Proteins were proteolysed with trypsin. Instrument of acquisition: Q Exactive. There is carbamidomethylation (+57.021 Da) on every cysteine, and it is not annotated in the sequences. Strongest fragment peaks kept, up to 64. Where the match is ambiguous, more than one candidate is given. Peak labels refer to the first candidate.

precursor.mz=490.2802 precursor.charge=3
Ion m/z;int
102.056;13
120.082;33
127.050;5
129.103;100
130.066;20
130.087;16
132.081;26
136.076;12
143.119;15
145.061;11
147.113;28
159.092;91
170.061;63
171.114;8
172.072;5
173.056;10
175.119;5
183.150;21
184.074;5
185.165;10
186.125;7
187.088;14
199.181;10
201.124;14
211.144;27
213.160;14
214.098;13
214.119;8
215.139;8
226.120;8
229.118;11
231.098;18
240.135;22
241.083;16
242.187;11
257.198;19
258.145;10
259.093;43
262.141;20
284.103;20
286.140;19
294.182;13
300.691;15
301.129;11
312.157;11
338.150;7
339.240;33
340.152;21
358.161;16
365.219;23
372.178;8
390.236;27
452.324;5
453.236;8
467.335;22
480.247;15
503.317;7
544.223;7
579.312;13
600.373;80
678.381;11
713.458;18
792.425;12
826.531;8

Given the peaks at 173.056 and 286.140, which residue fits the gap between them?
Taking the difference yields 113.084, in agreement with leucine or isoleucine (L/I), residue mass 113.084.

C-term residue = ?
Aspartate, D.

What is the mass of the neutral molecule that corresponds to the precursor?
(m/z − 1.00728) × 3 = 1467.819 Da.

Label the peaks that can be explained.
262.141  y2
390.236  y3
503.317  y4
600.373  y5
300.691  y5(2+)
713.458  y6
826.531  y7
173.056  b2
286.140  b3
544.223  b5
145.061  a2
258.145  a3
102.056  imm(E)

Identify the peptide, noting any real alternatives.
DGIEEVLLPLKKD [0.99]

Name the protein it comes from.
Proteasome component C5 (pcb-6, Q7SCR7), residues 253 to 265.

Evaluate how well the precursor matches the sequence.
The calculated m/z equals 490.2801; accordingly, the error equals +0.2 ppm.

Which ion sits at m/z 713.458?
The ion at m/z 713.458 is y6, corresponding to the last 6 residues (LPLKKD), charge 1+.

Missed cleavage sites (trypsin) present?
The number of missed sites is 2: after K11 and K12.